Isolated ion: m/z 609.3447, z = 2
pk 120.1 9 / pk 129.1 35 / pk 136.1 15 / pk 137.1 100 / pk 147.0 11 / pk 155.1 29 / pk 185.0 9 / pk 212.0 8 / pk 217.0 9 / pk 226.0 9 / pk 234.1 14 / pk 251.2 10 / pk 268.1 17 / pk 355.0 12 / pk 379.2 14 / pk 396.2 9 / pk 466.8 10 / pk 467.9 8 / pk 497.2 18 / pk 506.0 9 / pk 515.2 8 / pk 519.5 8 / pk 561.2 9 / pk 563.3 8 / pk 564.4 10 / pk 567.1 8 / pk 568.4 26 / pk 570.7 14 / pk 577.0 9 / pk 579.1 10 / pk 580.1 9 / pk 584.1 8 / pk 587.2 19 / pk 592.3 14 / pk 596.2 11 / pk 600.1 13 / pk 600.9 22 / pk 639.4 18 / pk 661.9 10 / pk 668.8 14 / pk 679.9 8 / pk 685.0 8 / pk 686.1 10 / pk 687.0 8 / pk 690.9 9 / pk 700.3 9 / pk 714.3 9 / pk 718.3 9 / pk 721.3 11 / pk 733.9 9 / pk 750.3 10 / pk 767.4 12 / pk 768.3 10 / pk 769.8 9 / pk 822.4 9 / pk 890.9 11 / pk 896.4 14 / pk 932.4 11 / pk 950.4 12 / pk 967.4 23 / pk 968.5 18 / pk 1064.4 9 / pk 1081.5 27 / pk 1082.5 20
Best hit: K(+8.01)NAEQAATQLK(+8.01)
Chance of being right: 0.99
Share of listed intensity explained: 48%
From protein: Kinectin (KTN1, Q86UP2)
Protein positions: 477-487
Species: Homo sapiens
Observed mass: 1216.675 Da
Peak assignments: 155.1 (y(1)+); 268.1 (y(2)+); 396.2 (y(3)+); 497.2 (y(4)+); 568.4 (y(5)+); 639.4 (y(6)+); 767.4 (y(7)+); 896.4 (y(8)+); 967.4 (y(9)+); 1081.5 (y(10)+); 721.3 (b(7)+); 822.4 (b(8)+); 950.4 (b(9)+); 137.1 (y(1)-H2O+); 379.2 (y(3)-NH3+); 234.1 (b(2)-NH3+); 561.2 (b(5)-H2O+); 932.4 (b(9)-H2O+); 251.2 (b(2)+ or y(2)-NH3+); 968.5 (y(9)+ 13C); 1082.5 (y(10)+ 13C)

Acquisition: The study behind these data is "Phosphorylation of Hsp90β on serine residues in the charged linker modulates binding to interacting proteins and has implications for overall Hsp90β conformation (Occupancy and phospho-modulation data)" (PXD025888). Derived from Homo sapiens. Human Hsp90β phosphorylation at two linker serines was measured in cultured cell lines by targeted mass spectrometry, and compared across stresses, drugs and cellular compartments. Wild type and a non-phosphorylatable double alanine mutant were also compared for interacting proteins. The instrument in this experiment was Orbitrap Fusion. MS2 resolution: low (0.5 m/z tolerance).